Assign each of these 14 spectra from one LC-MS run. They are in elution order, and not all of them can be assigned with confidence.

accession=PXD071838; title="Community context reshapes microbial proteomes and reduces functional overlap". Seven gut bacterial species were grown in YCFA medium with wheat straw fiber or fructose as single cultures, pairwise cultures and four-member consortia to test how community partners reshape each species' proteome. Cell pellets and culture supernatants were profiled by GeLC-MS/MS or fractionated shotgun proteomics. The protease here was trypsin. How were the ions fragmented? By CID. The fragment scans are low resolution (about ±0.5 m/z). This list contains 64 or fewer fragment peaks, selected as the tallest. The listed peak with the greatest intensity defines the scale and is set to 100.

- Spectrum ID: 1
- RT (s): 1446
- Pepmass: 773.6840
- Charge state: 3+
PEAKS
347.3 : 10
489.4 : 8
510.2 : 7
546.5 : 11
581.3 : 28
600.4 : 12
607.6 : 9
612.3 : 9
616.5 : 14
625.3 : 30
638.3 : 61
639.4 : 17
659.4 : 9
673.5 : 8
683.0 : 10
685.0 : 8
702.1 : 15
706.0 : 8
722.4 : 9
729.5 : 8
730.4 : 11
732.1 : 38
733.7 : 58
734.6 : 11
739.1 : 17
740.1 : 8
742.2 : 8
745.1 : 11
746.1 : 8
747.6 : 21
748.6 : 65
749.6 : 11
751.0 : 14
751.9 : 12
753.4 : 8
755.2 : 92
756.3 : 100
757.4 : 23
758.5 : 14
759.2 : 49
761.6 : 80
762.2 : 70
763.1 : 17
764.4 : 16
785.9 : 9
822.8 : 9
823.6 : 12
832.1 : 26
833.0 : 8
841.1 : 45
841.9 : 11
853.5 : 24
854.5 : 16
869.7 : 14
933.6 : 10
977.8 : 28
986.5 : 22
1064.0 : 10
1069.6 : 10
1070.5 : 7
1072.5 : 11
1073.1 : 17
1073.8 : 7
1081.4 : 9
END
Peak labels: {"y3": 347.3, "y5": 581.3, "y6": 638.3, "y8": 853.5, "y10": 1069.6, "b5": 489.4, "b9": 933.6, "b11++": 546.5, "b13++": 625.3, "b14++": 683.0, "b15++": 733.7, "b17++": 841.1, "b18++": 869.7, "b20++": 986.5, "b22++": 1072.5, "y8 M+1": 854.5, "y10 M+1": 1070.5}
Ranking:
- SASSRPAFEGTSADTSQGSM(+15.99)TAR as its M+1 isotope | 0.99
Mods: oxidation on M20
Cleavages seen: 10 of 22

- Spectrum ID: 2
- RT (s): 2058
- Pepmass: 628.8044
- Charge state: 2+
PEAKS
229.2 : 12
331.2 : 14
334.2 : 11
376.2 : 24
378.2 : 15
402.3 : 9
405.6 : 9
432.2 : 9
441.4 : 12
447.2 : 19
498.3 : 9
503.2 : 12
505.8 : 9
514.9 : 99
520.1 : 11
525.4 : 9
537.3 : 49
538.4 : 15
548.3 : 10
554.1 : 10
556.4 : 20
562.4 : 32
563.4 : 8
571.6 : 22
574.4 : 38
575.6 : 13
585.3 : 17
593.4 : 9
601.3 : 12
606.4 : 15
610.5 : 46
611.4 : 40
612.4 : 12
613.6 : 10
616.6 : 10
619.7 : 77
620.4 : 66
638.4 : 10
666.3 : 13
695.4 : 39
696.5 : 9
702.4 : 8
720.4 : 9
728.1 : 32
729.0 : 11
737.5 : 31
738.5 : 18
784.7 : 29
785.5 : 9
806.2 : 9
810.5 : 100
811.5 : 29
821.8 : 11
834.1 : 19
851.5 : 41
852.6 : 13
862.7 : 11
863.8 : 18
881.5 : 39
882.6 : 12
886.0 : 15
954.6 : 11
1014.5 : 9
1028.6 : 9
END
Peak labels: {"y4": 537.3, "y5": 638.4, "y6": 695.4, "y7": 810.5, "y8": 881.5, "y8++": 441.4, "y9": 1028.6, "y9++": 514.9, "y10++": 571.6, "b2": 229.2, "b3": 376.2, "b4": 447.2, "b7": 720.4, "b9": 954.6, "b6-H2O": 601.3, "b7-H2O": 702.4, "b5 or y10-H2O++": 562.4, "precursor-H2O++": 619.7, "y4 M+1": 538.4, "y6 M+1": 696.5, "y7 M+1": 811.5, "y8 M+1": 882.6}
Ranking:
- DIFAN(+0.98)GTPHQR | 0.99
Mods: deamidation on N5
Cleavages seen: 8 of 10

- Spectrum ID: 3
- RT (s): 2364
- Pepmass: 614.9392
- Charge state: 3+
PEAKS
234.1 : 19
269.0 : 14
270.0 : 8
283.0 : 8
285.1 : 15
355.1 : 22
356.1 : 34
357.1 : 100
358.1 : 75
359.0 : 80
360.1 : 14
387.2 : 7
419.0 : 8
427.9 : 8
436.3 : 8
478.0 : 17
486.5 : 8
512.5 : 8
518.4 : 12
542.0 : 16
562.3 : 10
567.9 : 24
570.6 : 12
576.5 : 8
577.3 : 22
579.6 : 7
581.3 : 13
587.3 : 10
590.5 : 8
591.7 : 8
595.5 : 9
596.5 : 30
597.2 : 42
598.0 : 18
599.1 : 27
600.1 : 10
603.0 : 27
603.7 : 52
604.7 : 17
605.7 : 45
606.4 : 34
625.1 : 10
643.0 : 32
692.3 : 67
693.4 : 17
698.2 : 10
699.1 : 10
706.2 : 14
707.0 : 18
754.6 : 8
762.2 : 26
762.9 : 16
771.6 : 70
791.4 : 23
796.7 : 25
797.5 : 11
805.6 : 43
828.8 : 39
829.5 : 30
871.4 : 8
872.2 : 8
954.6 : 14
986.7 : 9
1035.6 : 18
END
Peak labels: {"y2": 234.1, "y5": 577.3, "y6": 692.3, "y7": 791.4, "y8": 954.6, "y9++": 542.0, "y11++": 643.0, "y12++": 707.0, "y13++": 771.6, "y14++": 828.8, "b9++": 576.5, "b13++": 805.6, "y7-H2O++": 387.2, "b7-H2O": 871.4, "b7-H2O++": 436.3, "y8++ or y4": 478.0, "y6 M+1": 693.4}
Ranking:
- WDEQSN(+0.98)KYVDVEDSK | 0.90
- WDEQ(+0.98)SNKYVDVEDSK | 0.05
Positional isomers that this scan does not fully resolve.
Mods: deamidation on N6
Cleavages seen: 10 of 14

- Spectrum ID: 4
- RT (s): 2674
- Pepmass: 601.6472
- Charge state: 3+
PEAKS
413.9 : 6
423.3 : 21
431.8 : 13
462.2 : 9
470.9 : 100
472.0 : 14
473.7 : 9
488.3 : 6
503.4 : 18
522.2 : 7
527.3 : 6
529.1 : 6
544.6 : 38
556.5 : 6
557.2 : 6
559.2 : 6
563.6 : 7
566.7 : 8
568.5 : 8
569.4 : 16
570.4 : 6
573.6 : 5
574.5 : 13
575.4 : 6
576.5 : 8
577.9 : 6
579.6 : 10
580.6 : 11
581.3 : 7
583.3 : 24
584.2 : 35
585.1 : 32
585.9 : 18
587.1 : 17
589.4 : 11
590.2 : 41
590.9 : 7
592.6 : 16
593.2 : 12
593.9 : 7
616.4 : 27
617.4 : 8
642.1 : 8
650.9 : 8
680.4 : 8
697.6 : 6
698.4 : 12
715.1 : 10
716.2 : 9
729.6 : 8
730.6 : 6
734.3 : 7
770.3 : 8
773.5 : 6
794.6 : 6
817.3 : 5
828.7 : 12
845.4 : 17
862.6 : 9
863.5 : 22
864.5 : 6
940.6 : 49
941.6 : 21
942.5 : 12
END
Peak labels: {"y4": 503.4, "y5": 616.4, "y6": 729.6, "y8": 940.6, "y8++": 470.9, "y9++": 544.6, "y13++": 773.5, "b7": 863.5, "b11++": 650.9, "b5-H2O": 569.4, "b6-H2O": 698.4, "b11-H2O++": 642.1, "y5 M+1": 617.4, "b7 M+1": 864.5, "y8 M+1": 941.6}
Ranking:
- Q(+0.98)KDTLEM(+15.99)PNLIEVQK | 0.80
- QKDTLEM(+15.99)PNLIEVQK as its M+1 isotope | 0.05
- QKDTLEM(+15.99)PN(+0.98)LIEVQK | 0.05

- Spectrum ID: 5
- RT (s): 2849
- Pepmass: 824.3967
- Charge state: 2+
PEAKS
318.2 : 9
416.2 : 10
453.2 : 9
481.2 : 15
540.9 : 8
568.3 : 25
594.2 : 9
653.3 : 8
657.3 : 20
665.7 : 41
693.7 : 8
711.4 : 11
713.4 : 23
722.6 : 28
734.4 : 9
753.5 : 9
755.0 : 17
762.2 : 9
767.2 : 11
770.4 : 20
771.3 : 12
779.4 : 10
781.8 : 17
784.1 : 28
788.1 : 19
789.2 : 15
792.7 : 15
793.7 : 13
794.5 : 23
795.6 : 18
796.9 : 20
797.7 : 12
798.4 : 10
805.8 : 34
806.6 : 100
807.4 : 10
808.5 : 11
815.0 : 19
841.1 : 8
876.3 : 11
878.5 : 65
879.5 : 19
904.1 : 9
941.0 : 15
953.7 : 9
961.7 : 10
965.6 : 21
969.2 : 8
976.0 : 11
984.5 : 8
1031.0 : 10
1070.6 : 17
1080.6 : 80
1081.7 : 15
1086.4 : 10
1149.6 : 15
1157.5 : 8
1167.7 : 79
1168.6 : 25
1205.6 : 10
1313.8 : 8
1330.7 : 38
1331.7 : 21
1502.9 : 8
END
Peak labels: {"y7": 734.4, "y9": 878.5, "y10": 965.6, "y11": 1080.6, "y11++": 540.9, "y12": 1167.7, "y13": 1330.7, "y13++": 665.7, "y14++": 722.6, "b3": 318.2, "b4": 481.2, "b5": 568.3, "b7": 770.4, "y12-H2O": 1149.6, "a4": 453.2, "b7 M+1": 771.3, "y9 M+1": 879.5, "y11 M+1": 1081.7, "y12 M+1": 1168.6}
Ranking:
- GFIYSN(+0.98)SGSTNTTGLK | 0.99
Mods: deamidation on N6
Cleavages seen: 7 of 15

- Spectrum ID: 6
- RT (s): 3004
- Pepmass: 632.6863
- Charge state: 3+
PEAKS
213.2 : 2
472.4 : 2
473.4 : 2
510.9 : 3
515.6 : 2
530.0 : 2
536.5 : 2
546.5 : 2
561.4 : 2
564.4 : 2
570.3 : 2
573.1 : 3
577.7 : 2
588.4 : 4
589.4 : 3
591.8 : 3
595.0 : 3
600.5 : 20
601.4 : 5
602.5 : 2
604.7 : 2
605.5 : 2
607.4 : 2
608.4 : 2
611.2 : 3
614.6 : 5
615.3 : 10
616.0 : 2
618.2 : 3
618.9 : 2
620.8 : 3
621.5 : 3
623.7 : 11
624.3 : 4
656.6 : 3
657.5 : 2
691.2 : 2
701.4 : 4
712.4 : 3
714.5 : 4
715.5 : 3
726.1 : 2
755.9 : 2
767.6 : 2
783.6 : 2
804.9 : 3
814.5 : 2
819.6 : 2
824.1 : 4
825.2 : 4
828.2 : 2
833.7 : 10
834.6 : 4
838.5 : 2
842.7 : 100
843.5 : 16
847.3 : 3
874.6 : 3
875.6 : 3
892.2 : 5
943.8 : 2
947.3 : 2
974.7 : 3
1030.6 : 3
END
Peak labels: {"y7": 714.5, "y16++": 842.7, "y17++": 892.2, "b11++": 591.8, "b13++": 712.4, "y16-H2O++": 833.7}
Ranking:
- LVNGKPEVDTQ(+0.98)LQALAAK | 0.55
- LVN(+0.98)GKPEVDTQLQALAAK | 0.40
Positional isomers that this scan does not fully resolve.

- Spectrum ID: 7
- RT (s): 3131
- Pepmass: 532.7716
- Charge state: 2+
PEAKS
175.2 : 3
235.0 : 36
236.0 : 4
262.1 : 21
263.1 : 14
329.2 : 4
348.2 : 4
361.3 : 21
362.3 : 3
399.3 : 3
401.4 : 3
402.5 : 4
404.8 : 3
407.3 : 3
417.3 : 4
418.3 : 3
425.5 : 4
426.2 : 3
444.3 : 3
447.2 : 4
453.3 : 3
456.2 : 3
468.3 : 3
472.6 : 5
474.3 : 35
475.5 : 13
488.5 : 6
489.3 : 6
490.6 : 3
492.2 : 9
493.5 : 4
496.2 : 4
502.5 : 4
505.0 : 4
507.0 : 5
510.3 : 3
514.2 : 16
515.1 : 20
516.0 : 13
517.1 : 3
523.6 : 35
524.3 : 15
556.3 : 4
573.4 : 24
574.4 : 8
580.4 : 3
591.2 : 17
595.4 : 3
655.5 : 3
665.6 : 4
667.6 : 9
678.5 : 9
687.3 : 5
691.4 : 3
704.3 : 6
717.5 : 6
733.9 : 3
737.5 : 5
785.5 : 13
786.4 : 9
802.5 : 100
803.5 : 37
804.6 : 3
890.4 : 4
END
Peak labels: {"y1": 175.2, "y2": 262.1, "y3": 361.3, "y4": 474.3, "y5": 573.4, "y7": 802.5, "b2": 263.1, "b4": 492.2, "b5": 591.2, "b6": 704.3, "b8": 890.4, "y4-H2O": 456.2, "a2": 235.0, "b7-H2O or y7-NH3": 785.5, "precursor-H2O++": 523.6, "y3 M+1": 362.3}
Ranking:
- DFN(+0.98)NVLVSR | 0.85
- DFNN(+0.98)VLVSR | 0.15
Positional isomers that this scan does not fully resolve.
Mods: deamidation on N3
Cleavages seen: 6 of 8

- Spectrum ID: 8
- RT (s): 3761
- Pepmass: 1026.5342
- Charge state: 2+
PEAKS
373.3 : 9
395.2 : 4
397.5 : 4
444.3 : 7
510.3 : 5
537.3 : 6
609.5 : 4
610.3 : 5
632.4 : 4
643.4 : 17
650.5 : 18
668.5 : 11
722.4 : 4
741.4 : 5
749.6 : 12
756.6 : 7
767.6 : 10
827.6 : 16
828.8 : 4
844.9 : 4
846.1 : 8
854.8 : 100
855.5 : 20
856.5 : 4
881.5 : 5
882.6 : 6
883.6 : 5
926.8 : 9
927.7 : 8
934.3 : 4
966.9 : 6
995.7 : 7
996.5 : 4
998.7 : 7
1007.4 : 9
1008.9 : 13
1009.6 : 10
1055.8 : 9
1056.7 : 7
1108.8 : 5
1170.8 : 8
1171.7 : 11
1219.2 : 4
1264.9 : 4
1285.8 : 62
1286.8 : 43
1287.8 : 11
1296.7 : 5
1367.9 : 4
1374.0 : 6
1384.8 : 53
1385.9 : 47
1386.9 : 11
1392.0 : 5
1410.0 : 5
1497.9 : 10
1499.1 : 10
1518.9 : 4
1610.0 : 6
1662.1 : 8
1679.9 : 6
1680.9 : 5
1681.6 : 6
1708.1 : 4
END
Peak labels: {"y3": 373.3, "y4": 444.3, "y6": 643.4, "y7": 756.6, "y8": 827.6, "y9": 926.8, "y10": 1055.8, "y11": 1170.8, "y12": 1285.8, "y13": 1384.8, "y14": 1497.9, "y16": 1708.1, "y16++": 854.8, "b7": 668.5, "b8": 767.6, "b9": 882.6, "b13": 1296.7, "b17": 1679.9, "y13-NH3": 1367.9, "b6-H2O": 537.3, "b7-H2O": 650.5, "b14-H2O": 1392.0, "b17-H2O": 1662.1, "b8-H2O or y14++": 749.6, "y8 M+1": 828.8, "y12 M+1": 1286.8, "y13 M+1": 1385.9, "y14 M+1": 1499.1, "b17 M+1": 1680.9}
Ranking:
- ADGTPLIVN(+0.98)DEVAIQAAPTR | 0.55

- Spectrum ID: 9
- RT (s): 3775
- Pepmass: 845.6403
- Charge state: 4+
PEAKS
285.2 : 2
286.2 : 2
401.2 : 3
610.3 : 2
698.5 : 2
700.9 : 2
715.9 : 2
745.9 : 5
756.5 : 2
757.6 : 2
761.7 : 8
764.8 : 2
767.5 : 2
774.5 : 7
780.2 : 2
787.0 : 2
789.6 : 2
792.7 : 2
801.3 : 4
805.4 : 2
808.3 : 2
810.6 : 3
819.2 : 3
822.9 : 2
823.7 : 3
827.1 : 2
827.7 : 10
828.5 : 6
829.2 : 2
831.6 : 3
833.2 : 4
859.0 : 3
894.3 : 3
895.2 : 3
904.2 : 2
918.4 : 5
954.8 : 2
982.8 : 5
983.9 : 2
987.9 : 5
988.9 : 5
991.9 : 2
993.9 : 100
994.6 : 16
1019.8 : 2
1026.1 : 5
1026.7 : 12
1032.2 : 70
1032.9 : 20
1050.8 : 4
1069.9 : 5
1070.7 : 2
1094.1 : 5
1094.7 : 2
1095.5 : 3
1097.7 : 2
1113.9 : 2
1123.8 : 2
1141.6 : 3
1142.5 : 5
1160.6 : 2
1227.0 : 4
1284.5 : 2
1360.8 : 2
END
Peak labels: {"y14++": 822.9, "y17++": 982.8, "y21++": 1141.6, "y28+++": 993.9, "y29+++": 1032.2, "b2": 286.2, "b3": 401.2, "b10": 1097.7, "b17-H2O++": 859.0}
Ranking:
- VWDPEANDGLGSSSGFDGWYNKDAAVEHLNK as its M+1 isotope | 0.95
Mods: none
Cleavages seen: 5 of 30

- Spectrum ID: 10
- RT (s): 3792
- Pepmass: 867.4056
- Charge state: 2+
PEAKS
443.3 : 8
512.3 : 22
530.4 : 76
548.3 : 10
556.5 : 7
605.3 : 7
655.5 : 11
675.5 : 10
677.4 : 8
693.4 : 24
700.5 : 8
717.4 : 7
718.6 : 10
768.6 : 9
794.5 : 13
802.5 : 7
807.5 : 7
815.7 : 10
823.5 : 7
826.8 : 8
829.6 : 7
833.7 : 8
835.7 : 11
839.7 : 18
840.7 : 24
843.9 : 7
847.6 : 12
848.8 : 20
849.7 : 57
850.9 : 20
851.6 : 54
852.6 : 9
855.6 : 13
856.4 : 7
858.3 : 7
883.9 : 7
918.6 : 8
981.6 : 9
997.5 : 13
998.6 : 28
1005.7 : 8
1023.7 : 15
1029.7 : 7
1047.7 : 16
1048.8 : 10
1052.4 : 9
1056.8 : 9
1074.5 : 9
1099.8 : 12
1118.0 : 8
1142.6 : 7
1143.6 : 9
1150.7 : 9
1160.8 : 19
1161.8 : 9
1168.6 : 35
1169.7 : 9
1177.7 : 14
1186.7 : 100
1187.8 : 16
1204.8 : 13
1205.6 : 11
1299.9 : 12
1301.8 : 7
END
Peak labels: {"y5": 530.4, "y6": 693.4, "y7": 794.5, "y8": 851.6, "y9": 998.6, "y10": 1099.8, "y11": 1186.7, "y12": 1299.9, "b5": 548.3, "b11": 1204.8, "b12": 1301.8, "y5-H2O": 512.3, "y6-H2O": 675.5, "y9-NH3": 981.6, "b7-H2O": 718.6, "b10-H2O": 1023.7, "y8 M+1": 852.6, "y11 M+1": 1187.8, "b11 M+1": 1205.6}
Ranking:
- GFETLSTFGTYPN(+0.98)GNK | 0.80
- GFETLSTFGTYPNGN(+0.98)K | 0.15
Positional isomers that this scan does not fully resolve.

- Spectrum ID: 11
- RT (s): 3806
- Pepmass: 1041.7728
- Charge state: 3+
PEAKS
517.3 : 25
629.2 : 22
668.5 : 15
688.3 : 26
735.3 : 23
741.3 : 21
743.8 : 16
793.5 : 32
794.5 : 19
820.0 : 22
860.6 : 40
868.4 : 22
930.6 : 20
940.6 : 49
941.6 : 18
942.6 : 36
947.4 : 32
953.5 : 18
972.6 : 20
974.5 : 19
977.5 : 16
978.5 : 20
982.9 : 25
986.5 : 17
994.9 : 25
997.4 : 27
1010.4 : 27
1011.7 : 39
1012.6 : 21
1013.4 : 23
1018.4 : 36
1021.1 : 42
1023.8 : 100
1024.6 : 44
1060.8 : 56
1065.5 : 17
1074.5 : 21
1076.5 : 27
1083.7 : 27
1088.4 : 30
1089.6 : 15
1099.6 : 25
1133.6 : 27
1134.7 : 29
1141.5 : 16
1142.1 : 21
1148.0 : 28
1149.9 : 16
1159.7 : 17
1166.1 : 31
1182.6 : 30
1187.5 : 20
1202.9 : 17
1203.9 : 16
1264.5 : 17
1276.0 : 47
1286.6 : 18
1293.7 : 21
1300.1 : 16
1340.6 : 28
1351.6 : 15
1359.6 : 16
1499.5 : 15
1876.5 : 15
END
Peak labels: {"y4": 517.3, "y6": 793.5, "y7": 940.6, "y8": 1011.7, "y18++": 1088.4, "y20++": 1182.6, "y22++": 1276.0, "b8": 860.6, "b9": 947.4, "b10": 1018.4, "b11": 1133.6, "y16-H2O++": 986.5, "b7-H2O": 741.3, "y6 M+1": 794.5, "y7 M+1": 941.6, "y8 M+1": 1012.6}
Ranking:
- EKDAEGETSADNEDQM(+15.99)TDEAFFEELQK as its M+1 isotope | 0.85
Mods: oxidation on M16
Cleavages seen: 10 of 26

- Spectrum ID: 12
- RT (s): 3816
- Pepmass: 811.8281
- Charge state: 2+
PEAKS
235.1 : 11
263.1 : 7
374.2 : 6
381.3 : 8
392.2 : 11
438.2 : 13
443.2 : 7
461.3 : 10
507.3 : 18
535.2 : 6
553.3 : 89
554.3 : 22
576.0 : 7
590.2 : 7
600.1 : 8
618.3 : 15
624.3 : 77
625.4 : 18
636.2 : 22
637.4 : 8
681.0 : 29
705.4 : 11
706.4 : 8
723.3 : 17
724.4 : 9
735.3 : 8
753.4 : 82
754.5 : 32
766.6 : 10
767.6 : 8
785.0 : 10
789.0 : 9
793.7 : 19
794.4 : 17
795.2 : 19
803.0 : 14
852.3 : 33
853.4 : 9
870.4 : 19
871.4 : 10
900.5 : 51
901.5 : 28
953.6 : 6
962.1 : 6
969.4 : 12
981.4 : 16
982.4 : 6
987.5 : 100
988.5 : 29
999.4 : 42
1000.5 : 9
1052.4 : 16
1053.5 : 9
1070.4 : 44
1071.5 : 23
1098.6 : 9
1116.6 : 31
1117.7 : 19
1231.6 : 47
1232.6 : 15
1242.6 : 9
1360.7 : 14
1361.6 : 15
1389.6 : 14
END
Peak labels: {"y3": 381.3, "y4": 438.2, "y5": 553.3, "y6": 624.3, "y7": 753.4, "y8": 900.5, "y9": 987.5, "y10": 1116.6, "y11": 1231.6, "y12": 1360.7, "y12++": 681.0, "b2": 263.1, "b3": 392.2, "b4": 507.3, "b5": 636.2, "b6": 723.3, "b7": 870.4, "b8": 999.4, "b9": 1070.4, "b11": 1242.6, "b12": 1389.6, "y5-H2O": 535.2, "y9-H2O": 969.4, "b3-H2O": 374.2, "b5-H2O": 618.3, "b6-H2O": 705.4, "b7-H2O": 852.3, "b8-H2O": 981.4, "b9-H2O": 1052.4, "a2": 235.1, "a12": 1361.6, "precursor-H2O++": 803.0, "y5 M+1": 554.3, "y6 M+1": 625.4, "b5 M+1": 637.4, "b6 M+1": 724.4, "y7 M+1": 754.5, "b7-H2O M+1": 853.4, "b7 M+1": 871.4, "y8 M+1": 901.5, "y9 M+1": 988.5, "b8 M+1": 1000.5, "b9 M+1": 1071.5, "y10 M+1": 1117.7, "y11 M+1": 1232.6}
Ranking:
- N(+0.98)FEDESFEAN(+0.98)GFSK | 0.99
Mods: deamidation on N1 and deamidation on N10
Cleavages seen: 11 of 13

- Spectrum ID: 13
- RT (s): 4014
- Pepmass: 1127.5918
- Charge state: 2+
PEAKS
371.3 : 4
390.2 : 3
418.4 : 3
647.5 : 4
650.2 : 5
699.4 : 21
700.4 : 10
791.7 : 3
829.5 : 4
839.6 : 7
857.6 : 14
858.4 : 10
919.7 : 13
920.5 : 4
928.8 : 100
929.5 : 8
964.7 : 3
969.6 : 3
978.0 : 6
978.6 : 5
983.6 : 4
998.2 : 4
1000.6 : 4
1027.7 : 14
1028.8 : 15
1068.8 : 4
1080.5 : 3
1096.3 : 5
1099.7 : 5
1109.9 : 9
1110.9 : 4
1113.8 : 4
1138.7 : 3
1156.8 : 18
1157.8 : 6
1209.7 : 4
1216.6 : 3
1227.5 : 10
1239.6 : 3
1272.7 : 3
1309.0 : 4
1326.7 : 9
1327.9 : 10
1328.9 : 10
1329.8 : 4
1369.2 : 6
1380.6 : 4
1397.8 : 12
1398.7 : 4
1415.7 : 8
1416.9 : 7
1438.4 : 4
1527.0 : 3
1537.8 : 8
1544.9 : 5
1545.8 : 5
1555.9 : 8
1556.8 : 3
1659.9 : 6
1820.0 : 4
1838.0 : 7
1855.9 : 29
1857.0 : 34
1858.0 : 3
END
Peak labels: {"y4": 418.4, "y7": 699.4, "y9": 857.6, "y11": 1027.7, "y12": 1156.8, "y14": 1328.9, "y15": 1415.7, "y16": 1544.9, "y17": 1659.9, "y19": 1855.9, "y20++": 978.0, "b10": 983.6, "b12": 1227.5, "b13": 1326.7, "b14": 1397.8, "b16": 1555.9, "y12-H2O": 1138.7, "y16-H2O": 1527.0, "y19-H2O": 1838.0, "y19-H2O++": 919.7, "b11-H2O": 1080.5, "b12-H2O": 1209.7, "b14-NH3": 1380.6, "b16-H2O": 1537.8, "b19-NH3": 1820.0, "a4": 371.3, "y10 or y19++": 928.8, "y7 M+1": 700.4, "y9 M+1": 858.4, "y12 M+1": 1157.8, "y14 M+1": 1329.8, "b14 M+1": 1398.7, "y16 M+1": 1545.8, "b16 M+1": 1556.8, "y19 M+1": 1857.0}
Ranking:
- VSLVPVDESGN(+0.98)EVAGTPIAGTIK | 0.98
Mods: deamidation on N11
Cleavages seen: 13 of 22

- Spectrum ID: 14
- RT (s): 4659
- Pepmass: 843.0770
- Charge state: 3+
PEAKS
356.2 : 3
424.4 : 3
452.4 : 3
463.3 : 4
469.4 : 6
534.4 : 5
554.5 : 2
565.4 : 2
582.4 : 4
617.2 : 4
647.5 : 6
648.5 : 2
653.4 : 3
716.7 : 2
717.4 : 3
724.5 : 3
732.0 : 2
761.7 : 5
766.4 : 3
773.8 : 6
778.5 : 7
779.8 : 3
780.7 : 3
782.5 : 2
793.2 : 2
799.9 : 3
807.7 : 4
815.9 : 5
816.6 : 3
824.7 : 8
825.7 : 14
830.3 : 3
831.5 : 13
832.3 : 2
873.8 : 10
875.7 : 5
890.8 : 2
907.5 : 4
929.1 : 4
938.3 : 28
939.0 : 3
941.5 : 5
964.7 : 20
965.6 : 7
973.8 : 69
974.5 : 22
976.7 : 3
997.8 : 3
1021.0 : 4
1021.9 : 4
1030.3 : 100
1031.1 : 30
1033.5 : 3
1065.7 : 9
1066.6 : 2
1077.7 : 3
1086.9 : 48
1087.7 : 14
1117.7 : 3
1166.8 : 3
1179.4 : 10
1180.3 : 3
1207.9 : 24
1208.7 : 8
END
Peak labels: {"y5": 463.3, "y6": 534.4, "y7": 647.5, "y8": 778.5, "y9": 907.5, "y10": 964.7, "y11": 1065.7, "y12": 1166.8, "y17++": 873.8, "y18++": 938.3, "y19++": 973.8, "y20++": 1030.3, "y21++": 1086.9, "y23++": 1179.4, "y24++": 1207.9, "b4": 356.2, "b5": 469.4, "b6": 582.4, "b7": 653.4, "b14++": 732.0, "b5-NH3": 452.4, "b6-NH3": 565.4, "y10 M+1": 965.6, "y11 M+1": 1066.6}
Ranking:
- IGGQILAEDVVDETTGEMLASAGTK, carrying a sodium ion in place of a proton (+21.982 Da) at an undetermined site | 0.90